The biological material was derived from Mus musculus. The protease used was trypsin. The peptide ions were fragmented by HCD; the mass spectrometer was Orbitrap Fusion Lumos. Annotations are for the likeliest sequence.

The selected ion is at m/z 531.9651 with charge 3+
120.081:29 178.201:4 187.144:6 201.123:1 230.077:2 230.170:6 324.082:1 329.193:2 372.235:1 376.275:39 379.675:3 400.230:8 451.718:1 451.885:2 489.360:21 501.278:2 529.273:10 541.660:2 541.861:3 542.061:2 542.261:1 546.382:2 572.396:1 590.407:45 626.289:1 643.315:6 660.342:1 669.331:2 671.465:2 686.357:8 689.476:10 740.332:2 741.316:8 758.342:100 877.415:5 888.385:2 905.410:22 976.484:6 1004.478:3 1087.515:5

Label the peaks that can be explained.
{"376.275": "y1", "489.360": "y2", "590.407": "y3", "689.476": "y4", "329.193": "b3", "400.230": "b4", "529.273": "b5", "643.315": "b6", "758.342": "b7", "379.675": "b7 2+", "905.410": "b8", "1004.478": "b9", "572.396": "y3-H2O", "671.465": "y4-H2O", "626.289": "b6-NH3", "740.332": "b7-H2O", "741.316": "b7-NH3", "888.385": "b8-NH3", "1087.515": "b10-H2O", "372.235": "a4", "501.278": "a5", "877.415": "a8", "976.484": "a9", "201.123": "int(VT)", "230.077": "int(ND)", "120.081": "F immonium", "230.170": "intact tag"}

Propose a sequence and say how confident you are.
RTAAENDFVTLK[TMT6plex] (very high)

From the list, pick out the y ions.
y1, y2, y3 and y4.